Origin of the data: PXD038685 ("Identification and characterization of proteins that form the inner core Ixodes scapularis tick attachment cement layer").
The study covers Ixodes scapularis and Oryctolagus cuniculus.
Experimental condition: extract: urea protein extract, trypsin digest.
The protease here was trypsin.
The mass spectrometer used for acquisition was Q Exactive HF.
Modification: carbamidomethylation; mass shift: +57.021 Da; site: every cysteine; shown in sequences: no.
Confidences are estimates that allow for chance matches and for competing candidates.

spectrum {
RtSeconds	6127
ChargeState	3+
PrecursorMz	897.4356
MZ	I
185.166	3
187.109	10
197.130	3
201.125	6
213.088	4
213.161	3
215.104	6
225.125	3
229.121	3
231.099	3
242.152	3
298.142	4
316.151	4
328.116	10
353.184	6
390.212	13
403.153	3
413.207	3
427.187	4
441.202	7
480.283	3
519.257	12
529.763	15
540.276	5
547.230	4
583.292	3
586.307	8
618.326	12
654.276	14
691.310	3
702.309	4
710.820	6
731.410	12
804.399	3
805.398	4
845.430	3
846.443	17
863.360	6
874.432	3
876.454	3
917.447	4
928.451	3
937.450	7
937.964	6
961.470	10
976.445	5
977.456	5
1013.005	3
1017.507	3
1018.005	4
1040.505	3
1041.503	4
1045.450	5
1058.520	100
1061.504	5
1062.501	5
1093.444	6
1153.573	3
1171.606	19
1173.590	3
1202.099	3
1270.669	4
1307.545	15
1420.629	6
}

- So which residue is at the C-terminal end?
  That is arginine (R).

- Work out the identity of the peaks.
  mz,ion
390.212,y4
519.257,y5 +E
618.326,y6 +V
731.410,y7 +L
846.443,y8 +D
961.470,y9 +D
1058.520,y10 +P
529.763,y10^2+
1171.606,y11 +L
586.307,y11^2+
1270.669,y12 +V
215.104,b2 +DV
316.151,b3 +T
1045.450,b10
1307.545,b12 +FD
654.276,b12^2+
1420.629,b13 +L
710.820,b13^2+
1040.505,y10-H2O
1041.503,y10-NH3
298.142,b3-H2O
427.187,b4-H2O
702.309,b13-NH3^2+
187.109,a2
185.166,internal-LV-CO
201.125,internal-VT
213.088,internal-PD
213.161,internal-LV
229.121,internal-DL
231.099,internal-TE
328.116,internal-PDD
441.202,internal-LPDD

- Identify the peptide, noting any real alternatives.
  DVTEGDGKNEFDLVLPDDLVEGSAR
Estimated confidence: 99%
Also possible: none found

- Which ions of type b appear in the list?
  b2, b3, b10, b12 and b13.